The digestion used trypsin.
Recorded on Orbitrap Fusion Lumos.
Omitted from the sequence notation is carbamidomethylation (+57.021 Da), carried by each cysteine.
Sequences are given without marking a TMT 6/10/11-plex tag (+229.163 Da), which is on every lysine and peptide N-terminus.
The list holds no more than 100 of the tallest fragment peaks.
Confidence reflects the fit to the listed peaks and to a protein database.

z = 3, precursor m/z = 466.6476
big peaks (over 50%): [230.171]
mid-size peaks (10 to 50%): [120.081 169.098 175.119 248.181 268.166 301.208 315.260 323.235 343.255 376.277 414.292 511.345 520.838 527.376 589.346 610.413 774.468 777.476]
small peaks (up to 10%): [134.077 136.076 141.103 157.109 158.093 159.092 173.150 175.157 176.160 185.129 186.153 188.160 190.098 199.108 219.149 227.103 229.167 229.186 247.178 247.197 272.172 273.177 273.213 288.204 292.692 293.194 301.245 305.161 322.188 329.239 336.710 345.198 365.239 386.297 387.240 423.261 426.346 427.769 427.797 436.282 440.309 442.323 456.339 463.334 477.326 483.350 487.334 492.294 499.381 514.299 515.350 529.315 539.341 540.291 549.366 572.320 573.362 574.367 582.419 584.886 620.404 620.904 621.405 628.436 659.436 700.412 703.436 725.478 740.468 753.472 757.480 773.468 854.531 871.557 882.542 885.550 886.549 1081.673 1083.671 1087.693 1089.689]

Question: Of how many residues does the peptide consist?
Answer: Residue count: 8.

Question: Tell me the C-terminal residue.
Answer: K (lysine).

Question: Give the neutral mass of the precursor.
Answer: 1396.921 Da = 3 × (m/z − 1.00728).

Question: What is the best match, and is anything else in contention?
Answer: ALLPELRK (confidence 90%)

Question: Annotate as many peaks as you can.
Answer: 376.277: y1 | 323.235: y3++ | 871.557: y5 | 436.282: y5++ | 549.366: y7++ | 301.208: b1 | 414.292: b2 | 527.376: b3 | 753.472: b5 | 515.350: y2-NH3 | 628.436: y3-NH3 | 757.480: y4-NH3 | 854.531: y5-NH3 | 427.769: y5-NH3++ | 273.213: a1 | 386.297: a2 | 499.381: a3 | 725.478: a5 | 230.171: tag ion

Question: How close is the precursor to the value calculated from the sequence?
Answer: The calculated value is m/z 466.6463, and the resulting error is +2.7 ppm.

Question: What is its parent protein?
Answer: DnaJ homolog subfamily C member 10 (Dnajc10, Q9DC23), residues 485 to 492.

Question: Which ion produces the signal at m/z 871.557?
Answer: Peak at m/z 871.557, assigned y5: the last 5 residues (PELRK), charge 1+.

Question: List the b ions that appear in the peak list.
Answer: b1, b2, b3 and b5.